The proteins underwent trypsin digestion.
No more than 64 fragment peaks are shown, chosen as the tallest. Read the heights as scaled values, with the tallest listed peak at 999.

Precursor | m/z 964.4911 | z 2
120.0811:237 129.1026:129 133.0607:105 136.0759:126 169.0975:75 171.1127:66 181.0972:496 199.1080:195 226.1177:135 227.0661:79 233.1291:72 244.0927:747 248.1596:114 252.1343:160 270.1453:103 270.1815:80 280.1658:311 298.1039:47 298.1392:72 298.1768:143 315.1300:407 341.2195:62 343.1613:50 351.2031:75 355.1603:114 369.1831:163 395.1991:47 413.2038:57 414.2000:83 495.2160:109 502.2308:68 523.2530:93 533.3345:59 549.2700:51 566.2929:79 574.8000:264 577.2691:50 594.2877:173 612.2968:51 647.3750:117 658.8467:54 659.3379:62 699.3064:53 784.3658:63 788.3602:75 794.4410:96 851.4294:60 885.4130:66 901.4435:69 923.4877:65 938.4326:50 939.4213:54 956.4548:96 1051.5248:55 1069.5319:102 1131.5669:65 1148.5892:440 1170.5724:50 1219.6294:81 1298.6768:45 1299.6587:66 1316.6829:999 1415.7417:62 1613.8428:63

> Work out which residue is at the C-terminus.
The residue is lysine (K).

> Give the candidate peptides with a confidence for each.
DQAPTVPAPQEFNTAITK
Chance of being right: 99%

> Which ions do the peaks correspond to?
120.0811 = Imm-F; 129.1026 = y_1-H2O; 169.0975 = internal AP; 171.1127 = internal PT-CO; 181.0972 = internal PT-H2O; 199.1080 = internal PT; 226.1177 = internal PQ; 227.0661 = b_2-NH3; 244.0927 = b_2; 248.1596 = y_2; 252.1343 = internal APT-H2O; 270.1453 = internal APT; 280.1658 = internal PTV-H2O; 298.1039 = b_3-NH3; 298.1768 = internal PTV; 315.1300 = b_3; 355.1603 = internal PQE; 495.2160 = b_5-H2O; 502.2308 = internal PQEF; 523.2530 = internal PAPQE; 533.3345 = y_5; 566.2929 = y_10-NH3++; 574.8000 = y_10++; 594.2877 = b_6-H2O; 612.2968 = b_6; 647.3750 = y_6; 658.8467 = y_12++; 794.4410 = y_7; 923.4877 = y_8; 1051.5248 = y_9; 1131.5669 = y_10-NH3; 1148.5892 = y_10; 1219.6294 = y_11; 1298.6768 = y_12-H2O; 1299.6587 = y_12-NH3; 1316.6829 = y_12; 1415.7417 = y_13; 1613.8428 = y_15